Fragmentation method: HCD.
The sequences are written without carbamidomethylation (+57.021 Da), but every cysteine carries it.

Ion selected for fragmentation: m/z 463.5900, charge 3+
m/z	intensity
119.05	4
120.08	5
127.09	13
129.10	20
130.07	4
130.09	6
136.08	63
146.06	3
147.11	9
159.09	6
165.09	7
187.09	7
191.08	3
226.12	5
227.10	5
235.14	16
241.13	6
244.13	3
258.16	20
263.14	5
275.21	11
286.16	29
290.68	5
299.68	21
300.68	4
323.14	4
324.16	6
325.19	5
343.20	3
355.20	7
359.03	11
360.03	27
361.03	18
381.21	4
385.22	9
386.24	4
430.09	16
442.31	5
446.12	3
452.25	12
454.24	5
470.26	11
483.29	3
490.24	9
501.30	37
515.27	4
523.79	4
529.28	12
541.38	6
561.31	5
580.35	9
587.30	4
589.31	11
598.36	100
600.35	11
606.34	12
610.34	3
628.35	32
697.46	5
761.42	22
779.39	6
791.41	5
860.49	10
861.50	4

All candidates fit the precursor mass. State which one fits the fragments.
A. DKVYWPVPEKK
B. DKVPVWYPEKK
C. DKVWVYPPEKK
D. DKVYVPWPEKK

C: DKVWVYPPEKK. Looking at matched b and y ions, we get 6 for A, 6 for B, 14 for C and 6 for D.

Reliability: confident
What each peak is: y1 = 147.11, y2 = 275.21, y4 = 501.30, y5 = 598.36, y5^2+ = 299.68, y6 = 761.42, y6^2+ = 381.21, y7 = 860.49, y8^2+ = 523.79, b2 = 244.13, b3 = 343.20, b4 = 529.28, b5 = 628.35, b6 = 791.41, y1-H2O = 129.10, y1-NH3 = 130.09, y3-H2O = 386.24, y4-H2O = 483.29, y5-H2O = 580.35, y5-H2O^2+ = 290.68, y8-NH3^2+ = 515.27, b2-H2O = 226.12, b2-NH3 = 227.10, b3-H2O = 325.19, b5-H2O = 610.34, a5 = 600.35, internal VY-CO = 235.14, internal VW-CO = 258.16, internal VY = 263.14, internal VW = 286.16, internal PPE = 324.16, internal PEK = 355.20, internal VWV = 385.22, internal PPEK = 452.25, Imm-Y = 136.08, Imm-W = 159.09